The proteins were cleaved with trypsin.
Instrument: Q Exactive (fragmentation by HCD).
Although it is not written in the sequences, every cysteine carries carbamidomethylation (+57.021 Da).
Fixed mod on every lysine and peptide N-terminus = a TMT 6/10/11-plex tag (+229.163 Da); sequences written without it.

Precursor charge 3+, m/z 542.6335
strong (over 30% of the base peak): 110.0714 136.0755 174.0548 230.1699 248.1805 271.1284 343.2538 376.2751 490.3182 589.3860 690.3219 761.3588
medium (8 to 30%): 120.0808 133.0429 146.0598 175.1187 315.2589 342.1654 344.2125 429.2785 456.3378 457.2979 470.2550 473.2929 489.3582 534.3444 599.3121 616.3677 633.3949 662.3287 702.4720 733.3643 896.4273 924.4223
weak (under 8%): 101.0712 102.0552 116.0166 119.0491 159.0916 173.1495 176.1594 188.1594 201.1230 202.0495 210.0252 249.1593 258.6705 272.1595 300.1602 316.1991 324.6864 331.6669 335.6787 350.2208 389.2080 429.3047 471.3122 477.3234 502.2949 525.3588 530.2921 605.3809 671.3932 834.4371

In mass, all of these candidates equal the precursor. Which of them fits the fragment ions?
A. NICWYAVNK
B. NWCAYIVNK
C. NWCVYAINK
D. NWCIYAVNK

Option B. The matched b and y ions number 5 for A, 9 for B, 5 for C and 6 for D.

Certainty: 0.99
Peak labels: imm. Y = 136.0755, tag ion = 230.1699, y1 = 376.2751, b4 = 761.3588, y2 = 490.3182, y3 = 589.3860, b3 = 690.3219, b5 = 924.4223, a4 = 733.3643, b1 = 344.2125, a5 = 896.4273, y4 = 702.4720, imm. C(cam) = 133.0429, y2-NH3 = 473.2929, a3 = 662.3287, b2 = 530.2921, a2 = 502.2949, imm. W = 159.0916